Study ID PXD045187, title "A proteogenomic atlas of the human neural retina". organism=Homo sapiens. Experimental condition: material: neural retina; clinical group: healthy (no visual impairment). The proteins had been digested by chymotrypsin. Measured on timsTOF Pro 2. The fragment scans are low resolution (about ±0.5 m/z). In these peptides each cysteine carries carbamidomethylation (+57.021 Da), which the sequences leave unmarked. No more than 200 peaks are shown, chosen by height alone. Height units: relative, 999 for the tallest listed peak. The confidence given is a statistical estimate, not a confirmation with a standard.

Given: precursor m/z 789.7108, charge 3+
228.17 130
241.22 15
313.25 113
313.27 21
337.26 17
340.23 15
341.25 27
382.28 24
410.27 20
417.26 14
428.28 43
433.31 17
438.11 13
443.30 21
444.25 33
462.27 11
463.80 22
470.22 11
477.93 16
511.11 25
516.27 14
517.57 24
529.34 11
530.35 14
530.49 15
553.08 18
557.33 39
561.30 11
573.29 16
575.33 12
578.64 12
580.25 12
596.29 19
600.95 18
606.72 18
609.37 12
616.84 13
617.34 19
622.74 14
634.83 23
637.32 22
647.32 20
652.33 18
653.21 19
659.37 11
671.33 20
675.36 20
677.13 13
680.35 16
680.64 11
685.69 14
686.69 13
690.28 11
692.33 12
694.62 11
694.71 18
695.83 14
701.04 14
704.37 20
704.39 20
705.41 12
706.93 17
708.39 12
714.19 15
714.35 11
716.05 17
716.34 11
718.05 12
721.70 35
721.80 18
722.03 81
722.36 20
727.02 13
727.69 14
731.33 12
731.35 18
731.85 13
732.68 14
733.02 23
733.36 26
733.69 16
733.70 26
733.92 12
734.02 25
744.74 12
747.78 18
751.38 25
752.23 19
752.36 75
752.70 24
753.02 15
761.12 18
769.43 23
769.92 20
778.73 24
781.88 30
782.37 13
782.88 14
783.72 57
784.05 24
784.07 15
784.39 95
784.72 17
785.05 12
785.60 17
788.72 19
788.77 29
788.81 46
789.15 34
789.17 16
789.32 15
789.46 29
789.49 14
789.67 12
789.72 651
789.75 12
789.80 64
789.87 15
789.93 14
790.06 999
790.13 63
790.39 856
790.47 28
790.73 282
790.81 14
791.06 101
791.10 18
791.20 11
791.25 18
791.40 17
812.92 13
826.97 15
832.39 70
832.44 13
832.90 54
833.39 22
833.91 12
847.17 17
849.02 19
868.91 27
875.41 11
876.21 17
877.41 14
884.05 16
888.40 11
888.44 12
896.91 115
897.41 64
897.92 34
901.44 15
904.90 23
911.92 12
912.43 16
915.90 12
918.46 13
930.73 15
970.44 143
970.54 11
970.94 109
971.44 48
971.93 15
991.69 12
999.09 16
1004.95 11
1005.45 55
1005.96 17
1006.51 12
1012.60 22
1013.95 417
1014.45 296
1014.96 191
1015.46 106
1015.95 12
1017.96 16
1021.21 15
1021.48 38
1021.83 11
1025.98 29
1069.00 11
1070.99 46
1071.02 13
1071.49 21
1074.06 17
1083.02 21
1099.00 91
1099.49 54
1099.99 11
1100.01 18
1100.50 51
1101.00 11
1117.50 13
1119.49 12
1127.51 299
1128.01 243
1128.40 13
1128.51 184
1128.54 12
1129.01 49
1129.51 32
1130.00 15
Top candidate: IGGLSFETTDDSLREHFEKW
Confidence in the match: confident, 99%
Other candidates: none close
Modified residues: none; Molecular formula: C106H155N27O35; Calculated monoisotopic mass: 2366.1179 Da; Mass error: -3.1 ppm; Explained intensity: 20%; Cleavages seen: 11 of 19; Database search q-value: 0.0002; Protein match: Heterogeneous nuclear ribonucleoprotein A3 (HNRNPA3, P51991); Position in protein: 39-58; Measured neutral mass: 2366.111 Da
Peak assignments: 462.27 y3, 875.41 y6, 832.39 y13(2+), 896.91 y14(2+), 970.44 y15(2+), 1013.95 y16(2+), 1070.99 y17(2+), 1099.00 y18(2+), 1127.51 y19(2+), 752.36 y19(3+), 228.17 b3, 341.25 b4, 428.28 b5, 575.33 b6, 704.37 b7, 1021.48 b10, 722.03 b19(3+), 557.33 b6-H2O, 313.25 a4, 783.72 precursor-H2O(3+)